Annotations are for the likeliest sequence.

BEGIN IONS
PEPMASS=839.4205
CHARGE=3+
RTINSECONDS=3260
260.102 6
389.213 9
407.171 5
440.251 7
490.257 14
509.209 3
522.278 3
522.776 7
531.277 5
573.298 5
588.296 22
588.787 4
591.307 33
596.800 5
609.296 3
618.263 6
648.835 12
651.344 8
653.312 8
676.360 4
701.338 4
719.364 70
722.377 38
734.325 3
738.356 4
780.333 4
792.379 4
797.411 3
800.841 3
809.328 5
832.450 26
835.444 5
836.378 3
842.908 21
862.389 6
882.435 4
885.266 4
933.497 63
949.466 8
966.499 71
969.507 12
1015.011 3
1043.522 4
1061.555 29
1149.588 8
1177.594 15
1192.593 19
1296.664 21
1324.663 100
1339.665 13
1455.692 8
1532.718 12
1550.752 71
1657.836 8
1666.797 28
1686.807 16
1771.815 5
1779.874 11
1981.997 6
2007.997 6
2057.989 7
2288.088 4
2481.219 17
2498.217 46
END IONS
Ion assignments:
* 389.213 = y3 +VDR
* 490.257 = y4 +T
* 591.307 = y5 +T
* 719.364 = y6 +Q
* 832.450 = y7 +I
* 933.497 = y8 +T
* 1061.555 = y9 +Q
* 531.277 = y9^2
* 1192.593 = y10 +M
* 596.800 = y10^2
* 1339.665 = y11 +F
* 1550.752 = y13 +PN
* 440.251 = b4
* 651.344 = b6 +PN
* 722.377 = b7 +A
* 966.499 = b9 +PF
* 1177.594 = b11 +PN
* 1324.663 = b12 +F
* 1455.692 = b13 +M
* 573.298 = y5-H2O
* 522.278 = y9-H2O^2
* 2288.088 = y20-H2O
* 949.466 = b9-NH3
* 1666.797 = b15-H2O
* 1779.874 = b16-H2O
* 1296.664 = a12
* 407.171 = int. FMQ
* 609.296 = int. PTQPNA
* 618.263 = int. PNFMQ
* 734.325 = int. PFPNFM
Interpretation: IPTQPNAPFPNFMQTIQTTVDR, probability 0.99
Monoisotopic mass: 2515.2529 Da
Precursor error: -5.3 ppm
Share of listed intensity explained: 71%
Backbone bonds with an ion: 13 of 21
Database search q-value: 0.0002
Neutral mass: 2515.240 Da

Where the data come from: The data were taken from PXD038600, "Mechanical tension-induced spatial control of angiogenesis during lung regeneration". Species of origin: Mus musculus. Sample conditions: strain: C57BL/6; material: lung; extract: extracellular matrix. Peptides were generated by digestion with trypsin. The spectra were recorded on Q Exactive HF.